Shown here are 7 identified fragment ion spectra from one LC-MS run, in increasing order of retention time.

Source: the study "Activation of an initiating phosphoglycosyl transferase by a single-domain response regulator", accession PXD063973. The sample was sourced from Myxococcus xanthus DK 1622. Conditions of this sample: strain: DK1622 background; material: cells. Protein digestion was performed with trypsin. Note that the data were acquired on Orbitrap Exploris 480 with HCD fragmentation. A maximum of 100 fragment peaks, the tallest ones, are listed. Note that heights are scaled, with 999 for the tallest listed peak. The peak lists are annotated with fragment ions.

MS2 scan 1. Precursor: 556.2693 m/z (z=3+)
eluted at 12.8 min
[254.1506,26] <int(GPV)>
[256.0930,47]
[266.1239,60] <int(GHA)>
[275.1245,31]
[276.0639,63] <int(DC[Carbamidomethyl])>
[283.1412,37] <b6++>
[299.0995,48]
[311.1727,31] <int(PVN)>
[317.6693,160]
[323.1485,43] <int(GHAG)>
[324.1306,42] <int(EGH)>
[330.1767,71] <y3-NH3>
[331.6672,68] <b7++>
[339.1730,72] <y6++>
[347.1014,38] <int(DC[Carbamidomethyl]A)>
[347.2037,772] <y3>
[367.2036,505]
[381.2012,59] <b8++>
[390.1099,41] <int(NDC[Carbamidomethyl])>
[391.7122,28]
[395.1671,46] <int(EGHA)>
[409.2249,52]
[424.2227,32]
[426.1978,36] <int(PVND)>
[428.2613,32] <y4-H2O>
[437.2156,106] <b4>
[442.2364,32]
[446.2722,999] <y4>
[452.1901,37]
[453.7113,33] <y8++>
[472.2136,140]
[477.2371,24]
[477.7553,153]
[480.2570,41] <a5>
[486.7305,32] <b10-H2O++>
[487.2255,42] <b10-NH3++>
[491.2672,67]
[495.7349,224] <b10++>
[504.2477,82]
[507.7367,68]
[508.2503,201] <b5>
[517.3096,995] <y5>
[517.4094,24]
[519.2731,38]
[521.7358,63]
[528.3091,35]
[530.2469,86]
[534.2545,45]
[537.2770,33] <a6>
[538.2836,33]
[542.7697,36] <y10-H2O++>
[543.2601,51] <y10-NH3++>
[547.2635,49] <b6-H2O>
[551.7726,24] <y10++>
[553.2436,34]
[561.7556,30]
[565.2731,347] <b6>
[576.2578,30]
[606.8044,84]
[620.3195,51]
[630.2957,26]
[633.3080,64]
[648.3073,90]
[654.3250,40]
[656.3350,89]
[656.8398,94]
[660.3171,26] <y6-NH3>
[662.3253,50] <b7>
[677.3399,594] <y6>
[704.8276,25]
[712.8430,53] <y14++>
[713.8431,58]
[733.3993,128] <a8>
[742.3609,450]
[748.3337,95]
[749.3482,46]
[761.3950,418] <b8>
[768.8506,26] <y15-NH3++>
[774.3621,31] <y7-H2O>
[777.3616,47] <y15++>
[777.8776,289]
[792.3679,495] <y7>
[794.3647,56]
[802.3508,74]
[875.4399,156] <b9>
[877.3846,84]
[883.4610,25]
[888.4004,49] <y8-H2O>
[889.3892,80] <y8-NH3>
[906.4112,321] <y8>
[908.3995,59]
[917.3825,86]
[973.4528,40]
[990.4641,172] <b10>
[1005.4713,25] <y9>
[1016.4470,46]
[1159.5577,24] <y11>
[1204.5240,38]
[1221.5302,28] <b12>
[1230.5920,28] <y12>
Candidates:
1. LEGHAGPVNDC[Carbamidomethyl]AVTAR (99%)
Formula: C68H111N23O24S | Error: -1.9 ppm | Matched intensity: 66% | Protein match: WD domain, G-beta repeat protein (MXAN_4130, Q1D4W8)

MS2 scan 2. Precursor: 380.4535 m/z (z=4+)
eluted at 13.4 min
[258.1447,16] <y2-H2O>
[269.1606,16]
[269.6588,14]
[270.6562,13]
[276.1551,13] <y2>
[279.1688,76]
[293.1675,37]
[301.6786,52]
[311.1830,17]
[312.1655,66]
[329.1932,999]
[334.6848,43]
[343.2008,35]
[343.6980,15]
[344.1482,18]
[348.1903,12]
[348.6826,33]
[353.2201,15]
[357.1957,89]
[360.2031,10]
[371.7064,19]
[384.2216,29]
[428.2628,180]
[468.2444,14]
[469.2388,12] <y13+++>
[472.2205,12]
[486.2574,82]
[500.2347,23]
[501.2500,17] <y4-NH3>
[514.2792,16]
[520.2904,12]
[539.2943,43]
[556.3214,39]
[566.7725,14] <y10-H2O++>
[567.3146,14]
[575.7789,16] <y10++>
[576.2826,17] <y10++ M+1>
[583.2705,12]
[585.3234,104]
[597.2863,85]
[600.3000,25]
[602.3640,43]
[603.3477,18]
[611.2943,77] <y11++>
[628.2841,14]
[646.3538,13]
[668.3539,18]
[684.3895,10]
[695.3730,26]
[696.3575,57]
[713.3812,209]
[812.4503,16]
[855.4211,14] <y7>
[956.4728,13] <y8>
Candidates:
1. LALAGHTHAELEEK (90%)
Formula: C66H107N19O22 | Error: +0.7 ppm | Matched intensity: 7% | Protein match: Polyketide synthase (MXAN_4528, Q1D3S7)
Likely co-fragmented peptide: LKEDVQVPGR, 3+, precursor 380.88. Ions: 329.1932: y3, 428.2628: y4, 486.2574: b4, 556.3214: y5, 585.3234: b5, 713.3812: b6, 812.4503: b7

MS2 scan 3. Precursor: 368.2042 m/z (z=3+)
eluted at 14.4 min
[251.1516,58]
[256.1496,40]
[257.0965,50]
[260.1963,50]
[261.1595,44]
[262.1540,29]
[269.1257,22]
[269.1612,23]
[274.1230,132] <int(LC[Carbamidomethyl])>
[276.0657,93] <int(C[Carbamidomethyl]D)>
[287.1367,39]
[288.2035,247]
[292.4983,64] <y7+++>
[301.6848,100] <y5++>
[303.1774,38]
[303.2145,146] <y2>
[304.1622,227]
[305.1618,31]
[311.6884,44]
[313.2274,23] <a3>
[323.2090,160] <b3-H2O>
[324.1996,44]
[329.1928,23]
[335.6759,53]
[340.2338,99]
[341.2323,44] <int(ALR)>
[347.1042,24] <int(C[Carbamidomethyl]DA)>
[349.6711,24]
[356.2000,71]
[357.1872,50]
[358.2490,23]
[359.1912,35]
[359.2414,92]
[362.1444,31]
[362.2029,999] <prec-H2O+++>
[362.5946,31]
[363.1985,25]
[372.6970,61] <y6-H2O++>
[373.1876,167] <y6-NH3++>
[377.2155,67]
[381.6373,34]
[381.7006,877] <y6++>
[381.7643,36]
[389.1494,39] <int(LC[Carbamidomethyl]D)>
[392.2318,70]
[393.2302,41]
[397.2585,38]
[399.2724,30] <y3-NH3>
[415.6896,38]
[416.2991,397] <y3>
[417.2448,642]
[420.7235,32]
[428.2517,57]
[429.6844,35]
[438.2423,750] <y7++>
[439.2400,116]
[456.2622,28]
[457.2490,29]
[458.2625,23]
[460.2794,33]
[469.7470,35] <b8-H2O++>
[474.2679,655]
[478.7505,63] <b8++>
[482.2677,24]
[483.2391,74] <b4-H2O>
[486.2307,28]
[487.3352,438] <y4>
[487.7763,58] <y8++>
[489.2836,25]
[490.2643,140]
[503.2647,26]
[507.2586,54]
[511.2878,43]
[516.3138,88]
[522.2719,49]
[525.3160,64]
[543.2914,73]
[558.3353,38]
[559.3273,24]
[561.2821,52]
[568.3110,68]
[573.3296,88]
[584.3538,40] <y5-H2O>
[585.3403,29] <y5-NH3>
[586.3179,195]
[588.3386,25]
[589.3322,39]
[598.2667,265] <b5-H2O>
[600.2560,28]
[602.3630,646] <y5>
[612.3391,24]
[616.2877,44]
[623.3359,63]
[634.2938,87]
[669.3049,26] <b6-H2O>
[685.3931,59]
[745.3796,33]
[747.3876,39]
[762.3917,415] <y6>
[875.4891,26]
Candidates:
1. QVLC[Carbamidomethyl]DALRK (99%)
Formula: C46H83N15O14S | Error: -5.2 ppm | Matched intensity: 55% | Protein match: oxoglutarate dehydrogenase (succinyl-transferring) (sucA, Q1CZK3)
Likely co-fragmented peptide: KLADTGVLER, 3+, precursor 367.88. Ions: 304.1622: y2, 417.2448: y3, 428.2517: b4, 516.3138: y4, 586.3179: b6, 685.3931: b7

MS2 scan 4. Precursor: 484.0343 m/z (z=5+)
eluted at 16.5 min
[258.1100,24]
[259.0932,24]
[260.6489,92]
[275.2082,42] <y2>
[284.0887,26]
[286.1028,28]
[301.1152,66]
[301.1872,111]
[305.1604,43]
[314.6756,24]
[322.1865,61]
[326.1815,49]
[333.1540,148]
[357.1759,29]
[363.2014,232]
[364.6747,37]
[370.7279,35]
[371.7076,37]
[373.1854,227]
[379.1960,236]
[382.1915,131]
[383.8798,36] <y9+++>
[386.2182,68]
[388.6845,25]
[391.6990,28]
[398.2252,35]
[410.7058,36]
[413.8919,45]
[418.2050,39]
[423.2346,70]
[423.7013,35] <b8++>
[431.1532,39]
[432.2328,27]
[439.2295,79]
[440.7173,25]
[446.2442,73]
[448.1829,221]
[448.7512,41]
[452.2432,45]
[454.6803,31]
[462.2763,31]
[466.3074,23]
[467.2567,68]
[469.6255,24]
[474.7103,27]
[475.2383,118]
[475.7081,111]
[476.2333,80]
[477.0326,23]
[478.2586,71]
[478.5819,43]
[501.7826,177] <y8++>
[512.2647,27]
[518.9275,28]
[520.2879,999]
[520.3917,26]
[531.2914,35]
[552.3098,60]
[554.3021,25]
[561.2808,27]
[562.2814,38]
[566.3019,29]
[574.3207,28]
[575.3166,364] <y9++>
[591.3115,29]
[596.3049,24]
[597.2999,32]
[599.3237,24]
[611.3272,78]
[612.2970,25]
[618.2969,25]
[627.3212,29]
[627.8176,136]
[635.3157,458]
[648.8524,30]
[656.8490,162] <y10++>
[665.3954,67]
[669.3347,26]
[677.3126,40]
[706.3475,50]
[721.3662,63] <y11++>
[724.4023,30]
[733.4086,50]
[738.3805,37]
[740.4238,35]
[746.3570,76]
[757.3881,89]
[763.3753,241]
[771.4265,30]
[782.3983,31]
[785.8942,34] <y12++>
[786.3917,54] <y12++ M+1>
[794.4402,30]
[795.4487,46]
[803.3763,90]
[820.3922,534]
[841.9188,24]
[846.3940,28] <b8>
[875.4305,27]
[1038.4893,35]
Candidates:
1. TDKPSSTEEEYFAREEIEKK (90%)
Formula: C104H162N26O40 | Error: -3.7 ppm | Matched intensity: 12% | Protein match: Transcription factor zinc-finger domain-containing protein (MXAN_1461, Q1DCA5)

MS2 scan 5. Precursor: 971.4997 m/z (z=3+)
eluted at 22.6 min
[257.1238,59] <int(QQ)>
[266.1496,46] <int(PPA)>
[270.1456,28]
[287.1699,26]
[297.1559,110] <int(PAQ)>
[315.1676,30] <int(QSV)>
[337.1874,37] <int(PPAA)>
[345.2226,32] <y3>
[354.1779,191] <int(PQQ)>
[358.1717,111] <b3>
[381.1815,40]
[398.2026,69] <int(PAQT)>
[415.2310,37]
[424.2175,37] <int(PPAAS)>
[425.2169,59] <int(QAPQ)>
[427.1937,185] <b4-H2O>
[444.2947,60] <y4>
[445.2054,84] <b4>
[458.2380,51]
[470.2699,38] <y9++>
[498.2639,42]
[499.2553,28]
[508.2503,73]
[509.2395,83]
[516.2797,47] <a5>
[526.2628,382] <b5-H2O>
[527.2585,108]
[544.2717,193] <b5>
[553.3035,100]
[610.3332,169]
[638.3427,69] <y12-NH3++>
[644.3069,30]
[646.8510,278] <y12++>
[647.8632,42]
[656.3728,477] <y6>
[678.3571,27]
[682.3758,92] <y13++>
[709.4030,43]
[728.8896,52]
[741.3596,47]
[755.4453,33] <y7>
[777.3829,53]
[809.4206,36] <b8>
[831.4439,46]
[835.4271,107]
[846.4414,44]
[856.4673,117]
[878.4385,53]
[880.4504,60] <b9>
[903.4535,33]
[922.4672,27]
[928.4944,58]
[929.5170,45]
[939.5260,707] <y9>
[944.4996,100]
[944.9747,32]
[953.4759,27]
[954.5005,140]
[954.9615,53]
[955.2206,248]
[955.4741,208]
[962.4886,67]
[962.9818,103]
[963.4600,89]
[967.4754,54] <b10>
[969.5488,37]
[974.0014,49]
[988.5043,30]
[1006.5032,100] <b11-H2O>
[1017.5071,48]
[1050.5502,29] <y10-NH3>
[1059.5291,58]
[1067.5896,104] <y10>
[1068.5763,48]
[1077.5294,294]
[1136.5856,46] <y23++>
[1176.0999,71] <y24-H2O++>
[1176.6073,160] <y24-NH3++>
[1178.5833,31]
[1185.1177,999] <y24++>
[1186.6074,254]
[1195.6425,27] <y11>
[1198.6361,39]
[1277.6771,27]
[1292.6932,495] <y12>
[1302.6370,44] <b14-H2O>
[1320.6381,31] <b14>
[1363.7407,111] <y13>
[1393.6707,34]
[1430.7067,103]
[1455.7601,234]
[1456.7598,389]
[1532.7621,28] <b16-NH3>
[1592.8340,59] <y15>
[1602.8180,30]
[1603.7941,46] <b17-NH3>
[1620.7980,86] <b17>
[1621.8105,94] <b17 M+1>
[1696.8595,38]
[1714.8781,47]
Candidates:
1. TQQSVPPAASGPAQTQAPQQPSVPDVVAR (99%)
Formula: C124H202N38O43 | Error: -0.5 ppm | Matched intensity: 58% | Protein match: Peptidase C39 domain-containing protein (MXAN_0115, Q1DG25)

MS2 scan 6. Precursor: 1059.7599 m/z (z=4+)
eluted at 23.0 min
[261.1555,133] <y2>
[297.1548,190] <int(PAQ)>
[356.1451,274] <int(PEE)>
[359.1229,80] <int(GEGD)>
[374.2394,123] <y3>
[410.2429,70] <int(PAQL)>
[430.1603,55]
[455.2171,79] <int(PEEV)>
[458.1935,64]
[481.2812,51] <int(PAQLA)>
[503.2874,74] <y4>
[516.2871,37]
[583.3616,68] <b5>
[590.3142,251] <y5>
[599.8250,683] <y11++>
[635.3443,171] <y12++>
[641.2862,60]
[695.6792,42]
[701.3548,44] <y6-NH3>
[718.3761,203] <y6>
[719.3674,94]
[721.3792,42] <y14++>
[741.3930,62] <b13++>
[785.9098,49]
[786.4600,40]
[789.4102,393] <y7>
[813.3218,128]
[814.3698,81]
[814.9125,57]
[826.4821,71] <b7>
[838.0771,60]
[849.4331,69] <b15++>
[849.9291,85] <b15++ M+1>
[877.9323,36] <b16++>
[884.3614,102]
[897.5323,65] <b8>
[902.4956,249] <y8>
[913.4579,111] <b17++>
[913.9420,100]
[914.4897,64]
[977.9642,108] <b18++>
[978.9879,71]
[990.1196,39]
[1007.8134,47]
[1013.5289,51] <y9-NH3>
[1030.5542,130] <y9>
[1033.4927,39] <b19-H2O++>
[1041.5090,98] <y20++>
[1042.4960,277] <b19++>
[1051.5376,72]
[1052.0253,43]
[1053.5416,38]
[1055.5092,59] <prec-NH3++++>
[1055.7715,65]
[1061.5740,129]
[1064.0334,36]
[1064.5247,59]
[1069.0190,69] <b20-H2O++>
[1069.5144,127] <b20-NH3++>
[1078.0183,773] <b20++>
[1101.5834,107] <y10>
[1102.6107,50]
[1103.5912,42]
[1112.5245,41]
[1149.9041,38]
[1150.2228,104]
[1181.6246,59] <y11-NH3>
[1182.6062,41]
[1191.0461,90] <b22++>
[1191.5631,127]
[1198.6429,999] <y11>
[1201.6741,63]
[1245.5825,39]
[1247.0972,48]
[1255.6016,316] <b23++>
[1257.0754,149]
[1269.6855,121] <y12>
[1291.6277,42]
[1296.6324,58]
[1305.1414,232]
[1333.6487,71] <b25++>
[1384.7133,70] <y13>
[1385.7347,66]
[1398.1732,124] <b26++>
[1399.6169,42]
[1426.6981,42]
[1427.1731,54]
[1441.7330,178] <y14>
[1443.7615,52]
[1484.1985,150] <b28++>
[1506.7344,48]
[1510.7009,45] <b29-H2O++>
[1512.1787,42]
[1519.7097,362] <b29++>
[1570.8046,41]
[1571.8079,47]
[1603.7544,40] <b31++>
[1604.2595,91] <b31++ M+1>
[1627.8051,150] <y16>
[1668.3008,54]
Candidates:
1. VRDVIKDAPEETQSEGAEEAPEEVGEGDAPAQLAQSELNK (99%)
Formula: C176H283N49O72 | Error: +2.7 ppm | Matched intensity: 72% | Protein match: RNA polymerase sigma factor RpoD (rpoD, P17531)

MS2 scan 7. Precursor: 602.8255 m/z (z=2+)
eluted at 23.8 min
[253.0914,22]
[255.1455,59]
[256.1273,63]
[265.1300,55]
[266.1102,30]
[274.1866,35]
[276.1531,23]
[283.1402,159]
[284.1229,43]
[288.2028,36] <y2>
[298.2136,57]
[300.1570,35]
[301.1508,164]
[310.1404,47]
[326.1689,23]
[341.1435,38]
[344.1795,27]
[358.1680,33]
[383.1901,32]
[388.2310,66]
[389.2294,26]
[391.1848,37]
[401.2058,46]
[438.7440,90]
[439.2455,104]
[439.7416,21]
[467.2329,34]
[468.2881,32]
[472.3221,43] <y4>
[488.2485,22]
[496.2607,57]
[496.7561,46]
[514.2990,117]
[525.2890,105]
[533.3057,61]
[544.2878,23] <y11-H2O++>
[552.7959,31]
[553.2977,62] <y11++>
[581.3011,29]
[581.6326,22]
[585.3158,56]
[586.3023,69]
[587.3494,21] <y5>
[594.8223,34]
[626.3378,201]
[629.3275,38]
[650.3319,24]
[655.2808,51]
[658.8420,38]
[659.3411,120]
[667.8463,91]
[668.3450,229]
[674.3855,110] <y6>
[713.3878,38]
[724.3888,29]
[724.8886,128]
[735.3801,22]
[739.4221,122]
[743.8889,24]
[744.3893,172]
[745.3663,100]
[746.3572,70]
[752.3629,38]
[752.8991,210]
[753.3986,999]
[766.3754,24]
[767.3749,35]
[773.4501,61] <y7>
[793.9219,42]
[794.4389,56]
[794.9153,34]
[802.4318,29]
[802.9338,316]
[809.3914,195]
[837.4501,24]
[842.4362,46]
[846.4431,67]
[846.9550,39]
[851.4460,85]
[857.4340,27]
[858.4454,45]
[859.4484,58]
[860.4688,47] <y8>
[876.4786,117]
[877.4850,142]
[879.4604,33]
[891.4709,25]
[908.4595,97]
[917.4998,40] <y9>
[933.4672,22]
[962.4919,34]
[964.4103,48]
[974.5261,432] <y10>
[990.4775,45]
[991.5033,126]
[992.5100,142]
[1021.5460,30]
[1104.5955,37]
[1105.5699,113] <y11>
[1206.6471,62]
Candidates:
1. VMGGSVSDALLR (90%)
Formula: C50H89N15O17S | Error: +6.9 ppm | Matched intensity: 13% | Protein match: Transcription factor zinc-finger domain-containing protein (MXAN_3342, Q1D734)
Likely co-fragmented peptide: NSVGLETLDHLTHNVR, 3+, precursor 602.31. Ions: 274.1866: y2, 301.1508: b3, 388.2310: y3, 525.2890: y4, 626.3378: y5, 739.4221: y6, 876.4786: y7, 991.5033: y8, 1104.5955: y9